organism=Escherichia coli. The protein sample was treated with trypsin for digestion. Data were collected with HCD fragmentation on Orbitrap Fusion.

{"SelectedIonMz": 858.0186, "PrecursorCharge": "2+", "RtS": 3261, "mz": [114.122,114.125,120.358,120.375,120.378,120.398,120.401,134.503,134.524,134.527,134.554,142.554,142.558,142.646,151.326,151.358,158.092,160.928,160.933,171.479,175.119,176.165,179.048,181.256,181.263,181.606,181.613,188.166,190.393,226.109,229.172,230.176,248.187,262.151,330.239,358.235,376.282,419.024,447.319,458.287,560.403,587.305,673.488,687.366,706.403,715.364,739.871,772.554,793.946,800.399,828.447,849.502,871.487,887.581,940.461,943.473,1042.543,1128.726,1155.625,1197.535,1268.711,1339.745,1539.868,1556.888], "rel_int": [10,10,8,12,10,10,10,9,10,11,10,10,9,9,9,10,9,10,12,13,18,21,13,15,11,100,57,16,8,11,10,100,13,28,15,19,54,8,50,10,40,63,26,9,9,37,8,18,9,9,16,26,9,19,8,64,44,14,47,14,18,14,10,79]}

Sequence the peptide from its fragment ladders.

Precursor at m/z 858.0186 and 2+, hence neutral mass 1714.023 Da.

Series: y; read from: C-terminus; start: water plus a proton (19.018):
y1 376.282: +357.264 = K(+229.16)
y2 447.319: +71.037 = A
y3 560.403: +113.084 = L/I
y4 673.488: +113.085 = L/I
y5 772.554: +99.066 = V
y6 887.581: +115.027 = D
y8 1128.726: +241.145 = possibly L/I + Q
MH+ - last y ion: 586.30 = a stretch that the mass alone does not identify

The b ions, taken from the N-terminus, build up from a proton (1.007):
b1 358.235: +357.228 = Q with the terminal +229.16
b3 587.305: +229.070 = possibly D + N
b4 715.364: +128.059 = Q
b5 828.447: +113.083 = L/I
b6 943.473: +115.026 = D
b7 1042.543: +99.070 = V
b8 1155.625: +113.082 = L/I
b9 1268.711: +113.086 = L/I
b10 1339.745: +71.034 = A
From the last b ion to the whole peptide (MH+ - H2O): 357.27 = K(+229.16)

The steps fix [+229.1629]-Q{229.070}QLDVLLAK[+229.1629], where a mass stands for residues that they leave open. Any L could be I.

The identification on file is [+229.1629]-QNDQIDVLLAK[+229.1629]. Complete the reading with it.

Gap 229.070 -> ND (229.070)
Whole peptide: calculated 1714.003 Da, measured 1714.023.

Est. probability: 99%
Fragment annotation: 376.28 y1, 447.32 y2, 560.40 y3, 673.49 y4, 772.55 y5, 887.58 y6, 1128.73 y8, 358.24 b1, 587.31 b3, 715.36 b4, 828.45 b5, 943.47 b6, 1042.54 b7, 1155.63 b8, 1268.71 b9, 1339.75 b10, 330.24 a1, 687.37 a4, 849.50 precursor-NH3 2+